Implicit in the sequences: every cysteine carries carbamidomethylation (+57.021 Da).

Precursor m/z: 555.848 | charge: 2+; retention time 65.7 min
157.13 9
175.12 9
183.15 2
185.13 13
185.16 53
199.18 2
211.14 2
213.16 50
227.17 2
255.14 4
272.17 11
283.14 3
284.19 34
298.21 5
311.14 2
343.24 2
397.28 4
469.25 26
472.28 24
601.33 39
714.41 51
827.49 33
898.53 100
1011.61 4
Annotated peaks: {"175.12": "y1 +R", "272.17": "y2 +P", "472.28": "y4 +SL", "601.33": "y5 +E", "714.41": "y6 +L", "827.49": "y7 +L", "898.53": "y8 +A", "1011.61": "y9 +L", "213.16": "b2 +VL", "284.19": "b3 +A", "397.28": "b4 +L", "255.14": "y2-NH3", "185.16": "a2", "157.13": "LA-CO internal", "183.15": "LP-CO internal", "185.13": "LA internal", "199.18": "LL-CO internal", "211.14": "LP internal", "227.17": "LL internal", "298.21": "LAL internal"}
Best candidate: VLALLESLPR
Chance of being right: 0.99
Modified residues: none
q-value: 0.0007
Order taken from the database: S7-L8

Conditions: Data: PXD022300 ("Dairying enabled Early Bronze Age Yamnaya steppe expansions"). Sample details: organism: Homo sapiens; material: dental calculus (ancient). Proteins were subjected to digestion with trypsin. Spectra from Q Exactive HF.